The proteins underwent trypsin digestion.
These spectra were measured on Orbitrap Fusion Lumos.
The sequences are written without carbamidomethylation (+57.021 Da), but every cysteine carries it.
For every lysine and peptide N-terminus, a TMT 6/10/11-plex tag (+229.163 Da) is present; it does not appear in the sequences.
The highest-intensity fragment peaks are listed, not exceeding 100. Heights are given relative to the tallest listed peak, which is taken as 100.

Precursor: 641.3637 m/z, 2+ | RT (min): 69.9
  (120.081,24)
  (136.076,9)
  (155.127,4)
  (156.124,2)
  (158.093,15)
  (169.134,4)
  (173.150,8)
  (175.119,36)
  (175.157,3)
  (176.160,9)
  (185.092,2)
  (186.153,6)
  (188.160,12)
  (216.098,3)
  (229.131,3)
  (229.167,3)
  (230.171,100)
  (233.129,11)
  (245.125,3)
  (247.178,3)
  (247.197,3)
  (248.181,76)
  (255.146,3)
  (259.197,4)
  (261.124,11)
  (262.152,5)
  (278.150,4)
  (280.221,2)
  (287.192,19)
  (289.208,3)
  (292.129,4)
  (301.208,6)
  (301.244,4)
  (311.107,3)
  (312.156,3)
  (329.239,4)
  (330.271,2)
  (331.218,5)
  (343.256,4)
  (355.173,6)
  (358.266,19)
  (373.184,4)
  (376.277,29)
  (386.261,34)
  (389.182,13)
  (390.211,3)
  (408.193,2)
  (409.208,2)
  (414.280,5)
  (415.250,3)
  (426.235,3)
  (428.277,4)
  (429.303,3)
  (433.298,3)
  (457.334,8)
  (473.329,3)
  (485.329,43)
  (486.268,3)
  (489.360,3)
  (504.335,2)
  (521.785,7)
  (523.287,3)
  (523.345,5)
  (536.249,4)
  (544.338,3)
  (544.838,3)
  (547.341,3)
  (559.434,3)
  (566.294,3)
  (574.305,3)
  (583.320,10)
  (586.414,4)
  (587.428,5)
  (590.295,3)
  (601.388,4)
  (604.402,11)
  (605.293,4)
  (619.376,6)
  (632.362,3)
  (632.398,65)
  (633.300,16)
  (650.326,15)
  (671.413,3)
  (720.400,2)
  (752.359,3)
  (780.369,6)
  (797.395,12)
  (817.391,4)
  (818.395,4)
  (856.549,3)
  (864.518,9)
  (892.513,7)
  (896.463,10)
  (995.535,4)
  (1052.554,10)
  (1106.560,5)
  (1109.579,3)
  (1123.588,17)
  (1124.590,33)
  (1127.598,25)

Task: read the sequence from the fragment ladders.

Since the precursor at m/z 641.3637 has charge 2+, its neutral mass is 1280.713 Da.

y ions read from the C-terminal end; the starting point is water plus a proton (19.018):
y1 175.119: +156.101 = R
y2 262.152: +87.033 = S
y3 390.211: +128.059 = Q
y5 650.326: +260.115 = perhaps L/I + M(+15.99), or P + Y (order unknown)
y6 797.395: +147.069 = F
y7 896.463: +99.068 = V
y8 995.535: +99.072 = V
From the last y ion up to MH+: 286.19 = G with the terminal +229.16

In the b series, reading runs from the N-terminus and begins at a proton (1.007):
b1 287.192: +286.185 = G with the terminal +229.16
b2 386.261: +99.069 = V
b3 485.329: +99.068 = V
b4 632.398: +147.069 = F
b6 892.513: +260.115 = perhaps L/I + M(+15.99), or P + Y (order unknown)
The gap from the last b ion to the whole peptide (MH+, less water) is 371.20, which corresponds to residues left unassigned

Partial sequence: GVVF(260.115 Da)QSR.

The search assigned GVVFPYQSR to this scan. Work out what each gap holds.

PY weighs 260.116, for the gap of 260.115.
Peptide mass: 1280.708 Da (calculated).

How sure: 0.99
Peak labels: 175.119 y1+ | 262.152 y2+ | 390.211 y3+ | 650.326 y5+ | 797.395 y6+ | 896.463 y7+ | 995.535 y8+ | 287.192 b1+ | 386.261 b2+ | 485.329 b3+ | 632.398 b4+ | 892.513 b6+ | 158.093 y1-NH3+ | 245.125 y2-NH3+ | 373.184 y3-NH3+ | 536.249 y4-NH3+ | 633.300 y5-NH3+ | 780.369 y6-NH3+ | 259.197 a1+ | 358.266 a2+ | 457.334 a3+ | 604.402 a4+ | 864.518 a6+ | 632.362 precursor-H2O++ | 389.182 int PYQ | 408.193 int FPY | 120.081 imm. F | 136.076 imm. Y | 230.171 cleaved tag